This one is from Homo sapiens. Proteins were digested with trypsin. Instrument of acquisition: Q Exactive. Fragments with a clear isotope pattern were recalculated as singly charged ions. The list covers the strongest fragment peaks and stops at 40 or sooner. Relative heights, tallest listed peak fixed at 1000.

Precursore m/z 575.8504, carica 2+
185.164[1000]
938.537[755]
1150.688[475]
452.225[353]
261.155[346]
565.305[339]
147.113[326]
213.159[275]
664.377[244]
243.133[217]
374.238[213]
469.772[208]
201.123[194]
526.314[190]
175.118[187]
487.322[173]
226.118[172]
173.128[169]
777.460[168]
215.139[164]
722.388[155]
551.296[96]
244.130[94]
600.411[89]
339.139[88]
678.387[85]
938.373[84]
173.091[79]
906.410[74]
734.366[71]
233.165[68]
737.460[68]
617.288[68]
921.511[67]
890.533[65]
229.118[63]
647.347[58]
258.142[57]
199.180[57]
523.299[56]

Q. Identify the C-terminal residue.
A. The residue is lysine (K).

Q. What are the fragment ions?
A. y1 at 147.11, int(IS-CO) at 173.13, a2 at 185.16, int(IS) at 201.12, b2 at 213.16, y2-NH3 at 244.13, y2 at 261.16, int(SNH) at 339.14, y3 at 374.24, int(ISNH) at 452.23, y8(2+) at 469.77, y4 at 487.32, a5 at 523.30, y9(2+) at 526.31, b5 at 551.30, y5 at 600.41, b6-NH3 at 647.35, b6 at 664.38, y6 at 737.46, b7 at 777.46, b8 at 890.53, y8-NH3 at 921.51, y8 at 938.54, prec at 1150.69

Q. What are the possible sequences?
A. VISNHLILNK
Estimated probability: 99%

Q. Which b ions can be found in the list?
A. b2, b5, b6, b7 and b8.